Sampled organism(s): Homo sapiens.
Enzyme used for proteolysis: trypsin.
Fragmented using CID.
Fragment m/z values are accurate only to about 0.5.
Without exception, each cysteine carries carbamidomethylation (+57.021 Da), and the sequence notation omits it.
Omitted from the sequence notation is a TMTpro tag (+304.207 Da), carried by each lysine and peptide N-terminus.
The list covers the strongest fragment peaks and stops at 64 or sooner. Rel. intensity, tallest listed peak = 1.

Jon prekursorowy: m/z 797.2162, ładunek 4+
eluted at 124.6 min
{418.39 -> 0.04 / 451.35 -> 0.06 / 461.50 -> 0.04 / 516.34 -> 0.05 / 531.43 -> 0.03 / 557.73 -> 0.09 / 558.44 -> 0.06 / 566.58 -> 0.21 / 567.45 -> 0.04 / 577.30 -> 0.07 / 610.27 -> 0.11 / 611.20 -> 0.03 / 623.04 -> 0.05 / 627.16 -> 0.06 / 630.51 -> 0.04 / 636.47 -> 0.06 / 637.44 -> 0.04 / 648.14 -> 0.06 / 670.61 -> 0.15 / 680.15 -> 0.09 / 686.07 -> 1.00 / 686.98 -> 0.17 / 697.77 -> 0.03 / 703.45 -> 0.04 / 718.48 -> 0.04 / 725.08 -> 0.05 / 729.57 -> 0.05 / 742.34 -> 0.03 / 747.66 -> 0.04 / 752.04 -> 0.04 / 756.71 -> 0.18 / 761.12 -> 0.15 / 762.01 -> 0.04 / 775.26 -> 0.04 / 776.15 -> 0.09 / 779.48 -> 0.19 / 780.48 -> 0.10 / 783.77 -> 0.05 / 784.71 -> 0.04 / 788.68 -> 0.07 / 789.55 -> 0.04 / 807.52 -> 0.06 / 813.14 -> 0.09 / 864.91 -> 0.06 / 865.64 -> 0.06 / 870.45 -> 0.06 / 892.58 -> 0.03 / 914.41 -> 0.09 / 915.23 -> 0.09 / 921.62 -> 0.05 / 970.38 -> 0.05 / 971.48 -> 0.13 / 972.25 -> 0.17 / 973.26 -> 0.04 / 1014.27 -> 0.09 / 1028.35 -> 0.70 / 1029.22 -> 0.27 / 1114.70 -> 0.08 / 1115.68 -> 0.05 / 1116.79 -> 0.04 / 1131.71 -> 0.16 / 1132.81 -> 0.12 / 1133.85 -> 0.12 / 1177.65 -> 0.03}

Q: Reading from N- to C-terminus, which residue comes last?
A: It is glutamine (Q).

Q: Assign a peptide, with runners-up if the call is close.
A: LKAFLASPEYVNLPINGNGKQ
Estimated confidence: near certain

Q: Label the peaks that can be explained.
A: 418.39 b1 | 566.58 y8 2+ | 636.47 y3 | 670.61 b7 2+ | 680.15 y10 2+ | 729.57 y11 2+ | 807.52 y5 | 914.41 b11 2+ | 971.48 b12 2+ | 1014.27 b20 3+ | 1028.35 b13 2+ | 1114.70 y8-NH3 | 1115.68 y8-NH3 13C | 1131.71 y8 | 1132.81 y8 13C

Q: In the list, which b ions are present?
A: b1, b7, b11, b12, b13 and b20.

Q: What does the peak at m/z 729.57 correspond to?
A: Assignment for m/z 729.57: y11 2+, i.e. the last 11 residues (VNLPINGNGKQ), charge 2+.